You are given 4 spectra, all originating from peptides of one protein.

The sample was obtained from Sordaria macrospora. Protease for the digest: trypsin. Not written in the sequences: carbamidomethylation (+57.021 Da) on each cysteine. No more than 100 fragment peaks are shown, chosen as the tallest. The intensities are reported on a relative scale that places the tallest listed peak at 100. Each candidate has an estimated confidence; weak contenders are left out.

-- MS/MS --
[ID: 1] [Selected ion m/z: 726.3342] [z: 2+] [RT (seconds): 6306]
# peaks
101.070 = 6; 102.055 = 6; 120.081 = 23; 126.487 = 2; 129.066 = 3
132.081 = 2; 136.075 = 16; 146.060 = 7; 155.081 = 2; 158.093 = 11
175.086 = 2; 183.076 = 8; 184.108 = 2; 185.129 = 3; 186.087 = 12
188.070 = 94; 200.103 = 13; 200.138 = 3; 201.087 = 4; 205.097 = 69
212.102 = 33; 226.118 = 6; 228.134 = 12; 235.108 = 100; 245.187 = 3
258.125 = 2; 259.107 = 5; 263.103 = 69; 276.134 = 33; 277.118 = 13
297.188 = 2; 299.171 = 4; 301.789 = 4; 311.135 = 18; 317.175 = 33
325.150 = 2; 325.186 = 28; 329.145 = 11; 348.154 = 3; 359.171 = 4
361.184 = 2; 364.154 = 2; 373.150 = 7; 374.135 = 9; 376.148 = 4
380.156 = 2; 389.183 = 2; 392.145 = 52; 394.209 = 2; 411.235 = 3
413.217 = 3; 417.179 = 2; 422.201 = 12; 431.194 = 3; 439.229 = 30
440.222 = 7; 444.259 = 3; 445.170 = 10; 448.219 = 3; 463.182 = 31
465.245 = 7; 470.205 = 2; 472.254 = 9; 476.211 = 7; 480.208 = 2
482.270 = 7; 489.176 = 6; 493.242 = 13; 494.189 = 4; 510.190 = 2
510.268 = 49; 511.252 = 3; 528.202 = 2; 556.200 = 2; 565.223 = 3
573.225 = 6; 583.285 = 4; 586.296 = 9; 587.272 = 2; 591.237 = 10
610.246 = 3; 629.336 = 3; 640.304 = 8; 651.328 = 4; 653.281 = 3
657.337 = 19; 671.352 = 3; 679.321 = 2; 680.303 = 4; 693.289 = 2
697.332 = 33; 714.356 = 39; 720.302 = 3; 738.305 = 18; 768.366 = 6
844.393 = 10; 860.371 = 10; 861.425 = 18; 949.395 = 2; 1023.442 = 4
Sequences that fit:
#1 DFEAQFPNLNAW 99%
Peak assignments: 101.070 -> imm(Q), 102.055 -> imm(E), 120.081 -> imm(F), 158.093 -> internal NA-CO, 183.076 -> internal EA-H2O, 184.108 -> internal PN-CO, 186.087 -> internal NA, 200.103 -> internal AQ, 200.138 -> internal NL-CO, 201.087 -> internal EA, 205.097 -> y1, 212.102 -> internal PN, 228.134 -> internal NL, 235.108 -> a2, 258.125 -> y2-H2O, 259.107 -> internal FE-H2O, 263.103 -> b2, 276.134 -> y2, 277.118 -> internal FE, 299.171 -> internal LNA, 311.135 -> internal EAQ-H2O, 325.186 -> internal PNL, 329.145 -> internal EAQ, 348.154 -> internal FEA, 359.171 -> internal FPN, 364.154 -> a3, 373.150 -> y3-NH3, 374.135 -> b3-H2O, 392.145 -> b3, 413.217 -> internal NLNA, 439.229 -> internal PNLN, 445.170 -> b4-H2O, 463.182 -> b4, 472.254 -> internal FPNL, 476.211 -> internal FEAQ, 510.268 -> internal PNLNA, 573.225 -> b5-H2O, 591.237 -> b5, 697.332 -> y6-NH3, 714.356 -> y6, 720.302 -> b6-H2O, 738.305 -> b6, 844.393 -> y7-NH3, 861.425 -> y7, 949.395 -> b8

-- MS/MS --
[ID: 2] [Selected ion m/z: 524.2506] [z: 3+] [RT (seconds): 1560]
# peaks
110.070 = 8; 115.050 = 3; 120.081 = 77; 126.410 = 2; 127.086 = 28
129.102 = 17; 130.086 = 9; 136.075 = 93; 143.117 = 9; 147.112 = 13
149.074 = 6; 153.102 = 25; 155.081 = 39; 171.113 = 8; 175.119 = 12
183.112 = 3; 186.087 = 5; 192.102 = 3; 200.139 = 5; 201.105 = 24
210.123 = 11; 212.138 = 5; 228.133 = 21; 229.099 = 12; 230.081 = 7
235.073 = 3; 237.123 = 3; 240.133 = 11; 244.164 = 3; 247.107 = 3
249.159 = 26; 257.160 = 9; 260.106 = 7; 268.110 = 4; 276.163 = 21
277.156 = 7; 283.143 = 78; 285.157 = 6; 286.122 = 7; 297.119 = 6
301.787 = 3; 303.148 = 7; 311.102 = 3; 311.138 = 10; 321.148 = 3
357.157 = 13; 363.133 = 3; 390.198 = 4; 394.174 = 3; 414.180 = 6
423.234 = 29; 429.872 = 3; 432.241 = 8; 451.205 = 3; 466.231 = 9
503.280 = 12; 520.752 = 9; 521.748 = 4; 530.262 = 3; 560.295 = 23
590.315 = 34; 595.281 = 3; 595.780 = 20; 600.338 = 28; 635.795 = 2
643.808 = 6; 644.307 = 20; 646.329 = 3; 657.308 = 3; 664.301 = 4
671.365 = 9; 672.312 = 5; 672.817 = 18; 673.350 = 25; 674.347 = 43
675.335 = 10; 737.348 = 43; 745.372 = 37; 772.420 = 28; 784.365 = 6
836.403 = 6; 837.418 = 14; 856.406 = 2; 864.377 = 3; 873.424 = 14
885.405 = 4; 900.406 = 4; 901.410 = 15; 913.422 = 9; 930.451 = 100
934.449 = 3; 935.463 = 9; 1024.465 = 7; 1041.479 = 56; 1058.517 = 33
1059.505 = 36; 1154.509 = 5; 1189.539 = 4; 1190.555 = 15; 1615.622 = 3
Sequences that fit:
#1 GGLGPMQGQANHFTR 90%
Peak assignments: 110.070 -> imm(H), 115.050 -> b2, 120.081 -> imm(F), 175.119 -> y1, 200.139 -> a3, 210.123 -> b3-H2O, 228.133 -> b3, 257.160 -> a4, 276.163 -> y2, 285.157 -> b4, 286.122 -> internal GPM, 357.157 -> internal PMQ, 414.180 -> internal GPMQ, 423.234 -> y3, 451.205 -> internal QANH, 520.752 -> y9-H2O++, 560.295 -> y4, 595.281 -> y10++, 643.808 -> y11++, 657.308 -> y5-NH3, 672.312 -> y12++, 674.347 -> y5, 745.372 -> y6, 856.406 -> y7-NH3, 873.424 -> y7, 913.422 -> y8-NH3, 930.451 -> y8, 1041.479 -> y9-NH3, 1058.517 -> y9, 1189.539 -> y10

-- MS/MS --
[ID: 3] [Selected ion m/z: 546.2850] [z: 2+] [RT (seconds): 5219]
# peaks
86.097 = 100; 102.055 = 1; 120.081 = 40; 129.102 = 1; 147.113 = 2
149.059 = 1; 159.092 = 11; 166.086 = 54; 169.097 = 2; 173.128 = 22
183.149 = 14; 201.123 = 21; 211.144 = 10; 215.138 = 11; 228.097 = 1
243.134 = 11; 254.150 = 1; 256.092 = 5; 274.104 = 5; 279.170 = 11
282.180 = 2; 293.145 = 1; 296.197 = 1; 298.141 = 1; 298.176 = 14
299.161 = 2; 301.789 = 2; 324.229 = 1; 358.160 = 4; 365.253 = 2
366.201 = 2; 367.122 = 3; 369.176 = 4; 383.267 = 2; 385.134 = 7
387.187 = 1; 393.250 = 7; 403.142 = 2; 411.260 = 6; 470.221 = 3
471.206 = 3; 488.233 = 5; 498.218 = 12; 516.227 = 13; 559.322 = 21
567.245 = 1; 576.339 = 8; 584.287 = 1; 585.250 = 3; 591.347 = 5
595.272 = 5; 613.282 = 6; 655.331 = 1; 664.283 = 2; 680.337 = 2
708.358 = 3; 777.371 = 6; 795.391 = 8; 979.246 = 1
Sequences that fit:
#1 LEDGTPISLF 99%
Peak assignments: 86.097 -> imm(L/I), 102.055 -> imm(E), 120.081 -> imm(F), 166.086 -> y1, 173.128 -> internal IS-CO, 183.149 -> internal PI-CO, 201.123 -> internal IS, 211.144 -> internal PI, 215.138 -> a2, 243.134 -> b2, 256.092 -> internal DGT-H2O, 274.104 -> internal DGT, 279.170 -> y2, 298.176 -> internal PIS, 358.160 -> b3, 366.201 -> y3, 403.142 -> internal EDGT, 411.260 -> internal PISL, 488.233 -> a5, 498.218 -> b5-H2O, 516.227 -> b5, 576.339 -> y5, 595.272 -> b6-H2O, 613.282 -> b6, 708.358 -> b7-H2O, 795.391 -> b8-H2O

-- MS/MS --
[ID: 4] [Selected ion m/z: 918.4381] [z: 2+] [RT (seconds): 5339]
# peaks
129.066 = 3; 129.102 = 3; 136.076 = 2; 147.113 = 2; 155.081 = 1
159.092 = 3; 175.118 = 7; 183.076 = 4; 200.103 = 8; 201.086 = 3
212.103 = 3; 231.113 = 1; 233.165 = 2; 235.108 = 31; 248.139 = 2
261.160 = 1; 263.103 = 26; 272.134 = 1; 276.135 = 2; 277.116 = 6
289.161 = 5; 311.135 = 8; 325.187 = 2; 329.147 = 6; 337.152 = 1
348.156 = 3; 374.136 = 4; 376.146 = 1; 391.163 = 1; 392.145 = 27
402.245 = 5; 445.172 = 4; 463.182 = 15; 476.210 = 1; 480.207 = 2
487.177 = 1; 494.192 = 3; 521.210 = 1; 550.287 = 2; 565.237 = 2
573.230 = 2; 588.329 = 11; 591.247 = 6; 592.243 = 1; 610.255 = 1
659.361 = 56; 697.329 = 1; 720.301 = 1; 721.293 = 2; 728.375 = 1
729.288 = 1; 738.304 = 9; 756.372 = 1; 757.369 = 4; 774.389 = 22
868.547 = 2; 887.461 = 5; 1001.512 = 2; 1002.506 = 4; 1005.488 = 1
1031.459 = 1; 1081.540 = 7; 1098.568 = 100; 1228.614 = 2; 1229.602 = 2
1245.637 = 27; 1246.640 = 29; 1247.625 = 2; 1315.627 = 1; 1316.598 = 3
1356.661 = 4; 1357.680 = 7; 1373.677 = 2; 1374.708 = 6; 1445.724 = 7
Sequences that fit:
#1 DFEAQFPNLN[Deamidated]AWLNR 99%
Peak assignments: 159.092 -> imm(W), 175.118 -> y1, 183.076 -> internal EA-H2O, 200.103 -> internal AQ, 201.086 -> internal EA, 212.103 -> internal PN, 235.108 -> a2, 248.139 -> internal QF-CO, 263.103 -> b2, 272.134 -> y2-NH3, 276.135 -> internal QF, 277.116 -> internal FE, 289.161 -> y2, 311.135 -> internal EAQ-H2O, 325.187 -> internal PNL, 329.147 -> internal EAQ, 348.156 -> internal FEA, 374.136 -> b3-H2O, 392.145 -> b3, 402.245 -> y3, 445.172 -> b4-H2O, 463.182 -> b4, 476.210 -> internal FEAQ, 573.230 -> b5-H2O, 588.329 -> y4, 659.361 -> y5, 697.329 -> internal PNLN[Deamidated]AW, 720.301 -> b6-H2O, 738.304 -> b6, 774.389 -> y6, 1001.512 -> y8, 1081.540 -> y9-NH3, 1098.568 -> y9, 1228.614 -> y10-NH3, 1245.637 -> y10, 1246.640 -> y10 13C, 1356.661 -> y11-NH3

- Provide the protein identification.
  Glutathione S-transferase (SMACR_04477, A0A8S9A1Q6).

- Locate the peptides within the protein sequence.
  LEDGTPISLF (65-74), GGLGPMQGQANHFTR (114-128), DFEAQFPNLNAW (190-201), DFEAQFPNLNAWLNR (190-204).

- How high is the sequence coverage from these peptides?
  16% of the protein: 40 of 255 residues.